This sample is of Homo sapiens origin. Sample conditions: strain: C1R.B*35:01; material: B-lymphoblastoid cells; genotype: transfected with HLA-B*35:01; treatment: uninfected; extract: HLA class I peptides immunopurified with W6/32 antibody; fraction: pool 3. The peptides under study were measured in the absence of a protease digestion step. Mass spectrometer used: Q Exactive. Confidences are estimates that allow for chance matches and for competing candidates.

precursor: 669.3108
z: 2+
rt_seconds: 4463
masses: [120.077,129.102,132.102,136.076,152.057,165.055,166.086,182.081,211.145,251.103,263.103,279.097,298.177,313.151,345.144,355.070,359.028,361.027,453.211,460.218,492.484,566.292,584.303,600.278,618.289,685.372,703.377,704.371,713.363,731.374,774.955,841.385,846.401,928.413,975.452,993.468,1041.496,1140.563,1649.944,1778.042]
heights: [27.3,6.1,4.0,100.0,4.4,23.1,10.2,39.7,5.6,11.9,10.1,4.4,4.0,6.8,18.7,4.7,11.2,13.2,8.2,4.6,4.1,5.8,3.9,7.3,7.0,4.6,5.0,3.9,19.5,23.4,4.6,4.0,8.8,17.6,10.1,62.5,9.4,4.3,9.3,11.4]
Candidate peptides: {"FPSQGTIFDYY": "secure"}
Calculated mass: 1336.5976 Da; Error: +7.1 ppm; Order not shown by the fragments: F1-Q4, G5-T6, F8-D9
Fragment annotation:
y1	182.081
y2	345.144
b4	460.218
b6	618.289
b7	731.374
b9	993.468
b6-H2O	600.278
b7-H2O	713.363
b9-H2O	975.452
a7	703.377
internal-DY-CO	251.103
internal-FD	263.103
internal-DY	279.097
internal-PSQ	313.151
internal-PSQGTI	584.303
imm(Y)	136.076